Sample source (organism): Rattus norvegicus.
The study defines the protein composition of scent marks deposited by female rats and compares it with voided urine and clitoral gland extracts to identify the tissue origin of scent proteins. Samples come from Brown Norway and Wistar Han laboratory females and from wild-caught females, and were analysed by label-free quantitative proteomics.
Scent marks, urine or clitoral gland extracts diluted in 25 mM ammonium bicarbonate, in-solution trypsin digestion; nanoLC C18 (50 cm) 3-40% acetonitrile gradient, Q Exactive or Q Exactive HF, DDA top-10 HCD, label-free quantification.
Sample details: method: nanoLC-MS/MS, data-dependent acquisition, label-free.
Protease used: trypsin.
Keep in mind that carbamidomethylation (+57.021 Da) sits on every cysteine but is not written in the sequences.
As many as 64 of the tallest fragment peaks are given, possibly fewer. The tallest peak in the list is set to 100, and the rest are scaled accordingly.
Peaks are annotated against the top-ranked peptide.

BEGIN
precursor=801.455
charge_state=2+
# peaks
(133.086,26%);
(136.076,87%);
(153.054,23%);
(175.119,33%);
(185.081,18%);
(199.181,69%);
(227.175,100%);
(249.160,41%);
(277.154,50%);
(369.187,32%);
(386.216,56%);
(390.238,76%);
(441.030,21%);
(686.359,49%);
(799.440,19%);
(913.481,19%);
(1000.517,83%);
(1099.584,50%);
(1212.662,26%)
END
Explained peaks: y(1) +R 175.119 | y(3) +PN 386.216 | y(7) 686.359 | y(8) +L 799.440 | y(9) +N 913.481 | y(10) +S 1000.517 | y(11) +V 1099.584 | y(12) +L 1212.662 | b(2) +LI 227.175 | b(3) +Y 390.238 | y(3)-17 369.187 | a(2) 199.181 | int. IY-28 249.160 | int. IY 277.154 | Y immonium 136.076
Proposed sequence: LIYLVSNLGSGVPNR
Estimated probability: 99%
Chemical formula: C72H120N20O21
Calculated monoisotopic mass: 1600.8937 Da
Share of listed intensity explained: 90%
Cleavages seen: 9 of 14
Residues whose order the peaks leave open: G9-V12, P13-N14